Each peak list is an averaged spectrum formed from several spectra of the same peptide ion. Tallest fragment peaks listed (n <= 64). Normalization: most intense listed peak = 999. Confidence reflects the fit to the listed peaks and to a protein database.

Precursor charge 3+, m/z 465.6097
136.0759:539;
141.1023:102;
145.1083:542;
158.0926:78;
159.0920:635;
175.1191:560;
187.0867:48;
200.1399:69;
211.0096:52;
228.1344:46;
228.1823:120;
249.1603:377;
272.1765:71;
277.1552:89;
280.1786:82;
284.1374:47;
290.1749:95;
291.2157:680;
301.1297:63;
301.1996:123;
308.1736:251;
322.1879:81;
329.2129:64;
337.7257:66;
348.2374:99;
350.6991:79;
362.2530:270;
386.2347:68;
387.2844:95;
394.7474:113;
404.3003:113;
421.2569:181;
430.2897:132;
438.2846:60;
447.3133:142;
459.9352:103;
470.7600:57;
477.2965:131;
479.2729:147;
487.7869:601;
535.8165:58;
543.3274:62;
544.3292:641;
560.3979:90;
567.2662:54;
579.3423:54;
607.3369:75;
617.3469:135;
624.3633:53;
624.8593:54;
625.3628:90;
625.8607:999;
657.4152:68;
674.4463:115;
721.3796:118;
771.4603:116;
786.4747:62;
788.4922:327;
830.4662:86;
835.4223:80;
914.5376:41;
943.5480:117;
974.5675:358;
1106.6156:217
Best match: (+144.10)-YLWNNIK(+144.10)R [very high]
Formula: C60[13C]6H103N17[15N]2O14
Calculated mass: 1393.8074 Da
Bond coverage: 7 of 7
Stretches of unproven order: none
What each peak is:
- 175.1191: y1 +R
- 447.3133: y2 +K(+144.10)
- 560.3979: y3 +I
- 674.4463: y4 +N
- 337.7257: y4++
- 788.4922: y5 +N
- 394.7474: y5++
- 974.5675: y6 +W
- 487.7869: y6++
- 544.3292: y7++ +L
- 308.1736: b1 +(+144.10)-Y
- 421.2569: b2 +L
- 607.3369: b3 +W
- 721.3796: b4 +N
- 835.4223: b5 +N
- 158.0926: y1-NH3
- 430.2897: y2-NH3
- 657.4152: y4-NH3
- 329.2129: y4-NH3++
- 771.4603: y5-NH3
- 386.2347: y5-NH3++
- 479.2729: y6-NH3++
- 535.8165: y7-NH3++
- 280.1786: a1
- 579.3423: a3
- 459.9352: p-NH3+++
- 200.1399: int(NI-CO)
- 228.1344: int(NI)
- 301.1297: int(WN)
- 136.0759: Imm-Y
- 159.0920: Imm-W
- 145.1083: whole tag

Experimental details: Organism of origin: Plasmodium falciparum. Fragmentation mode: HCD.